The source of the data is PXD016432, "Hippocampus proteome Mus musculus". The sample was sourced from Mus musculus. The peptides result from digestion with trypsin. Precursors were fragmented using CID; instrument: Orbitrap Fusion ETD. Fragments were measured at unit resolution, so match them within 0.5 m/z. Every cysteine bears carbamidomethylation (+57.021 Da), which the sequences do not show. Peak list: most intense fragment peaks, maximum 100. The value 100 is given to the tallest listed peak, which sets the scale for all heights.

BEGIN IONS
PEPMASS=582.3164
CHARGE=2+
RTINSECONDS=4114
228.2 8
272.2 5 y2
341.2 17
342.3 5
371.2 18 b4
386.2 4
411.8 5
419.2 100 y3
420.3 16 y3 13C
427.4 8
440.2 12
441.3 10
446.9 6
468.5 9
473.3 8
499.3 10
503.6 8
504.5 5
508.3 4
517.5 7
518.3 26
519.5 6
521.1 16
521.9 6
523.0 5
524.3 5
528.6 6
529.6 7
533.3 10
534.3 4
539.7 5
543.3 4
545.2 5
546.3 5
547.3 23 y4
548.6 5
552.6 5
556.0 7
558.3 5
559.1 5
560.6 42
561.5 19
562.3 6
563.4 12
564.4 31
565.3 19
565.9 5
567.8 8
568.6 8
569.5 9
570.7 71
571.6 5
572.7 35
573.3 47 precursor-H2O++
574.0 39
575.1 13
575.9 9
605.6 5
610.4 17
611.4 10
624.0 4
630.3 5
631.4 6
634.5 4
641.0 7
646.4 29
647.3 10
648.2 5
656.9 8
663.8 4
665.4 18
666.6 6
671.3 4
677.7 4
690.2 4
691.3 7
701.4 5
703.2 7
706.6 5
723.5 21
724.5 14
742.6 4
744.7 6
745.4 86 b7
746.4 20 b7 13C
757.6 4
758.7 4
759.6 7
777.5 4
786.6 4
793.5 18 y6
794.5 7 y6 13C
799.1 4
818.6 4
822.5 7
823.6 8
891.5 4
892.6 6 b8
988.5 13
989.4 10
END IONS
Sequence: DGTPVFKFPR
Assignment confidence: likely, 70%